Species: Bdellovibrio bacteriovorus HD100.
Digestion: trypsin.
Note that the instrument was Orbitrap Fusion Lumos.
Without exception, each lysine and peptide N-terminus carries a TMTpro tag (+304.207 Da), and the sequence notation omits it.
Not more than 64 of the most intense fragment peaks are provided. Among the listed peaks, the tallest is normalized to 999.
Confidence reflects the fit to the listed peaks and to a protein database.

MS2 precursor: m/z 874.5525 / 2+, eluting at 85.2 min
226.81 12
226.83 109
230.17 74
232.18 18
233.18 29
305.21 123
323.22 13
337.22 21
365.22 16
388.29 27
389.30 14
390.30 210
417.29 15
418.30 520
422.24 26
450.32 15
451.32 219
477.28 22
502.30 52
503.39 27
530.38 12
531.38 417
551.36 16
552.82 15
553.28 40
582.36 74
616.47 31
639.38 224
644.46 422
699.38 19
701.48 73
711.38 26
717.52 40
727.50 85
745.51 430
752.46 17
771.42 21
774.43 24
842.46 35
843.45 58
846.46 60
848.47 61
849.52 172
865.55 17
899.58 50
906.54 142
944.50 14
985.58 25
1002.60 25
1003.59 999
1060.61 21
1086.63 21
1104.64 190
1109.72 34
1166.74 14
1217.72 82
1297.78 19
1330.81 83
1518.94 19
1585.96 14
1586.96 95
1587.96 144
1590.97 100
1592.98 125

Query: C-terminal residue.
Lysine, symbol K.

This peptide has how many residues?
11 residues.

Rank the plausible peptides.
IILTPGPLGMK
Conf.: 99%

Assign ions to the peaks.
1003.59 y(7), 418.30 b(1), 745.51 b(4), 644.46 b(3), 531.38 b(2), 639.38 y(3), 451.32 y(1), 390.30 a(1), 1104.64 y(8), 849.52 y(5), 906.54 y(6), 305.21 intact tag, 727.50 b(4)-H2O, 1330.81 y(10), 1217.72 y(9), 582.36 y(2), 502.30 y(7) 2+, 899.58 b(6), 717.52 a(4), 553.28 internal PGPLGM, 1109.72 b(8), 616.47 a(3), 503.39 a(2), 422.24 internal PGPLG, 1086.63 y(8)-H2O, 1297.78 b(10), 865.55 prec-H2O 2+, 752.46 y(4), 365.22 internal PGPL, 552.82 y(8) 2+, 1166.74 b(9)